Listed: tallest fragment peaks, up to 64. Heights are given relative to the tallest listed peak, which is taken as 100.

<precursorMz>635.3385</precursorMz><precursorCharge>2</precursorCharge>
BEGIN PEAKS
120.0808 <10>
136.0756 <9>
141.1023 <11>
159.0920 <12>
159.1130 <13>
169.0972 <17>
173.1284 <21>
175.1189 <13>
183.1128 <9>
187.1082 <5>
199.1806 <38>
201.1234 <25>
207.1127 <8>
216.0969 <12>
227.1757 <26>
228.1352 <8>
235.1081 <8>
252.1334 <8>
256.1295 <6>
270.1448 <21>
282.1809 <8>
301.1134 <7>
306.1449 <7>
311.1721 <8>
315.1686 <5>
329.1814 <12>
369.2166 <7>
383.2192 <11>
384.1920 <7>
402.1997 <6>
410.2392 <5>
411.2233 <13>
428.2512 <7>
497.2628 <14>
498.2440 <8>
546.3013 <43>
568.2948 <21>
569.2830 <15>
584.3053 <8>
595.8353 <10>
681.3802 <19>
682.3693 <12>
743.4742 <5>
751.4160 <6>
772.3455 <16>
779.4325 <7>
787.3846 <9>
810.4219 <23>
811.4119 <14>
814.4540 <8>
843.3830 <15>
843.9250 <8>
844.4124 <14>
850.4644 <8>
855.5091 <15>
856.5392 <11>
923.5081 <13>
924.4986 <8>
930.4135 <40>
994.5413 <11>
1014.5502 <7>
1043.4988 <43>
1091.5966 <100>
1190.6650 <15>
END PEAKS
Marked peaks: 175.1189 is y1+ +R; 772.3455 is y6+; 843.3830 is y7+ +A; 930.4135 is y8+ +S; 1043.4988 is y9+ +L; 227.1757 is b2+ +LI; 199.1806 is a2+; 120.0808 is imm(F); 136.0756 is imm(Y)
Sequences that fit:
  LILSACSPYFR | high
Precursor error: +2.9 ppm
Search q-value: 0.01
Organism: Mus musculus
Precursor neutral mass: 1268.662 Da

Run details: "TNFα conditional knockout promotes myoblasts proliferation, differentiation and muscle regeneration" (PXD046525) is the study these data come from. The material is from Mus musculus. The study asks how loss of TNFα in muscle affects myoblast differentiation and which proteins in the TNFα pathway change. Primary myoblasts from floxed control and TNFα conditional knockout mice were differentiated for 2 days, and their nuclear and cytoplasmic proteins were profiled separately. The sample: material: primary myoblasts; genotype: floxed control (Tnf flox); time: 2 days differentiation; extract: cytoplasmic protein fraction. The proteins underwent trypsin digestion. Instrument used: Orbitrap Exploris 480. Fragmentation used: HCD.